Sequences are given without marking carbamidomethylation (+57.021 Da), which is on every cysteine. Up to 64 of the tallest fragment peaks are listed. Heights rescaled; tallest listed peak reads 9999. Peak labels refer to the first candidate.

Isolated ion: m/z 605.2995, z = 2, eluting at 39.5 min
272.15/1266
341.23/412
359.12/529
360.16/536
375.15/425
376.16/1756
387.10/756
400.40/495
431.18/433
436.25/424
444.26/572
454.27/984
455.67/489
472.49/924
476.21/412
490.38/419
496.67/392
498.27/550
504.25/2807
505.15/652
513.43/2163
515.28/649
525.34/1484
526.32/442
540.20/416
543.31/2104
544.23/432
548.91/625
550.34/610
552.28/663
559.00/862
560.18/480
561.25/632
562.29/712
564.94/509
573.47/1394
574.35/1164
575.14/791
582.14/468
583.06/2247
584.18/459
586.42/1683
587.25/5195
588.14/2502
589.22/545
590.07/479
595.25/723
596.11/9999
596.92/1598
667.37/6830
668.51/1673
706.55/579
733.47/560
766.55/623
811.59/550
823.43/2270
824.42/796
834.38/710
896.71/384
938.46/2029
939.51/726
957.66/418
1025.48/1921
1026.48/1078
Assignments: {"y3": 376.16, "y4": 504.25, "y5": 667.37, "y6": 766.55, "y7": 823.43, "y8": 938.46, "y9": 1025.48, "y9^2": 513.43, "b3": 272.15, "b5": 444.26, "b6": 543.31, "b8": 834.38, "b6-H2O": 525.34, "a6": 515.28, "precursor-H2O^2": 596.11, "y4 isotope": 505.15, "b6-H2O isotope": 526.32, "b6 isotope": 544.23, "y5 isotope": 668.51, "y7 isotope": 824.42, "y8 isotope": 939.51, "y9 isotope": 1026.48}
Interpretation: LASDGVYQSNR
P(correct): 99%
Modified residues: none
Elemental formula: C50H80N16O19
Calculated mass: 1208.5786 Da
Intensity explained: 55%
Bonds covered: 7 of 10
Protein: Type 1 encapsulin shell protein EncA (encA, Q1D6H4)
Organism: Myxococcus xanthus

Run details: Sample: Myxococcus xanthus DK 1622. The sample: strain: DK1622; material: colony cells from interaction zone; medium: CTT agar (1.5%); pairing: wild type with wild type (non-boundary); genotype: wild type. The protein sample was treated with trypsin for digestion. These are CID spectra acquired on LTQ Orbitrap Velos. Fragment m/z values are accurate only to about 0.5.